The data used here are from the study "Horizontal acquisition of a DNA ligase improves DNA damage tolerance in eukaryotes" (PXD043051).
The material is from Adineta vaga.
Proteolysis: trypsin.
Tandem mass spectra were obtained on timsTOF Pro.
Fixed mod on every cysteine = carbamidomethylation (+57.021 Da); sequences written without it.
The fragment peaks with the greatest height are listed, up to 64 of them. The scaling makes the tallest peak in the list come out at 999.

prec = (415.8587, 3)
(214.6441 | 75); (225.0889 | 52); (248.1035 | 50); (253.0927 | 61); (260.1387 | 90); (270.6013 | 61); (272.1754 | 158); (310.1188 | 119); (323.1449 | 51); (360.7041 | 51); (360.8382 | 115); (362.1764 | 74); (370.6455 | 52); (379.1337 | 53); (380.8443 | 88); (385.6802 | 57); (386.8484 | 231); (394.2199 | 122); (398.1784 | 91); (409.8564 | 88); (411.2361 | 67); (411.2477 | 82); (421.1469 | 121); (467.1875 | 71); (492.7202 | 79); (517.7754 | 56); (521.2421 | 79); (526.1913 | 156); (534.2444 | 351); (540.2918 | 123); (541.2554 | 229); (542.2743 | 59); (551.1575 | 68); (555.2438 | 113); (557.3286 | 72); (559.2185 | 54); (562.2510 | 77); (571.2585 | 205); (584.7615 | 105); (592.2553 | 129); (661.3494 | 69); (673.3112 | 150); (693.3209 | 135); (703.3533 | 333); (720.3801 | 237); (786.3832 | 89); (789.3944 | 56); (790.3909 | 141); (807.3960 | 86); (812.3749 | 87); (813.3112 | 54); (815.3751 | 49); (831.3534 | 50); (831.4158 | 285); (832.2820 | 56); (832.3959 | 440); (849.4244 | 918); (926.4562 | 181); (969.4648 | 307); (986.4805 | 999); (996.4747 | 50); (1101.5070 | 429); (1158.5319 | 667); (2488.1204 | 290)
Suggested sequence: SGDHEYERPR
Confidence in the match: very high
Modifications: none
Precursor error: +0.7 ppm
Explained intensity: 58%
Backbone bonds with an ion: 7 of 9
Measured neutral mass: 1244.554 Da
Annotated peaks: 214.64 (y3++), 253.09 (internal-DH), 272.18 (y2+), 379.13 (b4-H2O+), 386.85 (y9+++), 409.86 (precursor-H2O+++), 411.25 (y3-NH3+), 526.19 (b5+), 540.29 (y4-NH3+), 559.22 (internal-HEYE), 571.26 (y9-NH3++), 703.35 (y5-NH3+), 720.38 (y5+), 831.42 (y6-H2O+), 832.40 (y6-NH3+), 849.42 (y6+), 969.46 (y7-NH3+), 986.48 (y7+), 1101.51 (y8+), 1158.53 (y9+)